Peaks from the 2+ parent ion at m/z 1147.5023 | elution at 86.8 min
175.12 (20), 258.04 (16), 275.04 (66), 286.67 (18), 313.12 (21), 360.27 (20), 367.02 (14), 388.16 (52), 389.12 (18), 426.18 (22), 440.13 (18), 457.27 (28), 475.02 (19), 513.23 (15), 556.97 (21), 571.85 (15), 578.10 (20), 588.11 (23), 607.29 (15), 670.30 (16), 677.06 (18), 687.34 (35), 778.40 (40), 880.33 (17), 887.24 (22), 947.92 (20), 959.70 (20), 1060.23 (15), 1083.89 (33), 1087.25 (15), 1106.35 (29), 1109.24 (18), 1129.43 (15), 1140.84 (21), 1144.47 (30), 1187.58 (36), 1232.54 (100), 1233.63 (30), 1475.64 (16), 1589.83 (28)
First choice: C[+57.0215]NLSMVDLEPVEEEDDLMR (90%)
Mods: carbamidomethylation on C1 | Calculated monoisotopic mass: 2292.9912 Da | Matched intensity: 47% | Measured neutral mass: 2292.990 Da | Stretches of unproven order: C1-N2, S4-V6, D7-E9, P10-E13, E14-M18
Fragment matches: 175.12 y1; 258.04 b2-NH3; 275.04 b2; 360.27 a3; 388.16 b3; 389.12 b3 M+1; 457.27 b4-H2O; 588.11 b5-H2O; 687.34 b6-H2O; 778.40 y6; 1232.54 y10; 1233.63 y10 M+1; 1589.83 y13

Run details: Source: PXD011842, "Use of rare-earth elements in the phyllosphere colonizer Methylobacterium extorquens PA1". Species of origin: Methylorubrum extorquens PA1. The sample: strain: PA1; material: bacterial cells. The proteins were cleaved with trypsin. The fragmentation method was HCD, and the measurements were made on Orbitrap Fusion. The fragment scans are low resolution (about ±0.5 m/z).